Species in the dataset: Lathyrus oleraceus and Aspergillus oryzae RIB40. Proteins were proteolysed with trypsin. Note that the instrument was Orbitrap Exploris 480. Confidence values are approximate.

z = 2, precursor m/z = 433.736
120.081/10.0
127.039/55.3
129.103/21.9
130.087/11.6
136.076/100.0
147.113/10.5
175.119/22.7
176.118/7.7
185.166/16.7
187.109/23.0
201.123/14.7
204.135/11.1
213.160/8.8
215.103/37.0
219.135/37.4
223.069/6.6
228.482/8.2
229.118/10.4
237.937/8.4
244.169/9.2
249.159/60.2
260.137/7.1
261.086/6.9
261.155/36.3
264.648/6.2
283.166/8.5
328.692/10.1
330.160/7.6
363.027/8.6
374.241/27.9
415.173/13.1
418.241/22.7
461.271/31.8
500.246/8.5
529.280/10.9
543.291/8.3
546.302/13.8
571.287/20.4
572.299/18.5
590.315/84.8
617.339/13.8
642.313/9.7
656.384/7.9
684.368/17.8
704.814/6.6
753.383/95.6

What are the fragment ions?
immonium Y at 136.076; y7 at 753.383; y6 at 590.315; a2 at 249.159; y3 at 261.155; y5 at 461.271; y4 at 374.241; y2-17 at 187.109; y1-18 at 129.103; y6-18 at 572.299; int. SL at 201.123; y1-17 at 130.087; y2 at 204.135; y1 at 147.113

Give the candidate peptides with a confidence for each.
1. IYESLGGK [0.99]
Probable second peptide in the scan: IDRDALAQSGVR, charge 3, m/z 434.24; its peaks: y1 at 175.119; b2 at 229.118; y4 at 418.241; b4 at 500.246; y5 at 546.302; b5 at 571.287; y6 at 617.339; b6 at 684.368